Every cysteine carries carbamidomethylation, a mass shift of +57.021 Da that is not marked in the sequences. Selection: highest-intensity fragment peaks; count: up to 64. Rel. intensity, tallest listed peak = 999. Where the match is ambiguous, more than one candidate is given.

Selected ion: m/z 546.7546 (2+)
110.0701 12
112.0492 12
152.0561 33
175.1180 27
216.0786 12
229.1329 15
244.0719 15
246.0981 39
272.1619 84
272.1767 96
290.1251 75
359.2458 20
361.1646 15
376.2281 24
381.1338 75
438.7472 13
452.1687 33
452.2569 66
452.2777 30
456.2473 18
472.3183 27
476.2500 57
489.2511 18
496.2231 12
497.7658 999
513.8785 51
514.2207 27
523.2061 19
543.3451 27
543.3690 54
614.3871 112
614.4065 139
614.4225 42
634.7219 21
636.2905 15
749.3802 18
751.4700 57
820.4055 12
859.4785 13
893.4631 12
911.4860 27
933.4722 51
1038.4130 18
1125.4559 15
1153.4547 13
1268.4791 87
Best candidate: T(ph)CHAAIIAR (prob. 99%)
Mass error: -0.1 ppm
Share of listed intensity explained: 60%
Backbone bonds with an ion: 7 of 8
Protein: Phosphoenolpyruvate synthase (ppsA, P23538)
Location: 419-427
Order not fixed by the main ion series: I7-A8
Marked peaks: 110.0701 is immonium H; 175.1180 is y1; 229.1329 is y2-NH3; 244.0719 is b2-H3PO4; 359.2458 is y3; 376.2281 is y7 2+; 381.1338 is b3-H3PO4; 452.1687 is b4-H3PO4; 456.2473 is y8 2+; 472.3183 is y4; 497.7658 is parent-H3PO4 2+; 523.2061 is b5-H3PO4; 543.3690 is y5; 614.4065 is y6; 636.2905 is b6-H3PO4; 749.3802 is b7-H3PO4; 751.4700 is y7; 820.4055 is b8-H3PO4; 911.4860 is y8

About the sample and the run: Species sampled: Escherichia coli. Recorded for this sample: extract: phosphopeptide enrichment. Cleavage enzyme: trypsin. MS instrument: TripleTOF 5600.